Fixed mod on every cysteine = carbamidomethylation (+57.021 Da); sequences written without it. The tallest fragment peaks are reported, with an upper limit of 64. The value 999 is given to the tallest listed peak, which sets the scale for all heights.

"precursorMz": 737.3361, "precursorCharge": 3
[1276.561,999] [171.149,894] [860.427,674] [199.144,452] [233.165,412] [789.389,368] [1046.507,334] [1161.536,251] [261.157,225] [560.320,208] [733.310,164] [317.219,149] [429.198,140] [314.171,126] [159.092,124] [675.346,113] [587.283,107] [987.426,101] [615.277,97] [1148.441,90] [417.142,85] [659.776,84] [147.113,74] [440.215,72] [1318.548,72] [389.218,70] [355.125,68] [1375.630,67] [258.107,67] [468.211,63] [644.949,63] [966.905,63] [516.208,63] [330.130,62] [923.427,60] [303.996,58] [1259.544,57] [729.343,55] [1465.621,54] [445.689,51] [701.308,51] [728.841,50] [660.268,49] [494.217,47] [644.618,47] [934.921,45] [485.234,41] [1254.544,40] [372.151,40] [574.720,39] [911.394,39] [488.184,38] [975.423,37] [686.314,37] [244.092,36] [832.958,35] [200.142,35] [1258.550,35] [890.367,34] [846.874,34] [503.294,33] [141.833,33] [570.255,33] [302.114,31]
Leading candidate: unidentified
Observed mass: 2208.986 Da

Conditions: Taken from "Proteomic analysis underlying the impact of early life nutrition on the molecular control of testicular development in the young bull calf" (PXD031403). In terms of species, the sample is from Bos taurus. Sample conditions: material: testes parenchyma. The protease here was trypsin. Instrument: Q Exactive; fragmentation: HCD.